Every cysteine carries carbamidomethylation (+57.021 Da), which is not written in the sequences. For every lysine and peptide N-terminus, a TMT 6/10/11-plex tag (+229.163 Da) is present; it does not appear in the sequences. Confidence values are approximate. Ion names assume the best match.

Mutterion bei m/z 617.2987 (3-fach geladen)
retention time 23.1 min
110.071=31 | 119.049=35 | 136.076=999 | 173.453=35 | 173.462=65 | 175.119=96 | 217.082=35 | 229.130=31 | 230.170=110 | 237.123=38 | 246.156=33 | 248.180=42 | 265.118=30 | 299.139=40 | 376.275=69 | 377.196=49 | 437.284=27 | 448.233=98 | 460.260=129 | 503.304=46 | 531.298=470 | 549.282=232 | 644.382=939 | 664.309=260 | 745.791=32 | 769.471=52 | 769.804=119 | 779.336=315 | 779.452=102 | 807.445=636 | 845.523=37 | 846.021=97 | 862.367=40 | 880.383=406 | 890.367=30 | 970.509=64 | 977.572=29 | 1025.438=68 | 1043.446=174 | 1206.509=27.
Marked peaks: Imm-Y (136.076), b(4) (644.382), b(5) (807.445), b(3) (531.298), y(8) (880.383), y(7) (779.336), y(6) (664.309), y(5) (549.282), y(9) (1043.446), b(2) (460.260), intact tag (230.170), a(5) (779.452), y(4) (448.233), y(1) (175.119), y(9)-H2O (1025.438), b(6) (970.509), y(3) (377.196), a(3) (503.304), y(8)-H2O (862.367), int YT-CO (237.123), int TD (217.082), y(2) (246.156), y(2)-NH3 (229.130), int YT (265.118), y(10) (1206.509)
Putative peptide: TEALYYTDDTAMAR [99%]
Mods: only the fixed ones | Calculated mass: 1848.8767 Da | Precursor mass error: -1.3 ppm | Matched intensity: 88% | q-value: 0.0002 | Protein: ADP-ribosylhydrolase ARH3 (ADPRS, Q9NX46) | Protein positions: 70-83 | Species: Homo sapiens

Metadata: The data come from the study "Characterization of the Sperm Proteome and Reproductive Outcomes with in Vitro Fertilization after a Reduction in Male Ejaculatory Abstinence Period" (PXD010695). The sample originates from Homo sapiens. Experimental condition: material: sperm from semen; clinical group: normal. Enzyme used for proteolysis: trypsin. Setup: Orbitrap Fusion, HCD.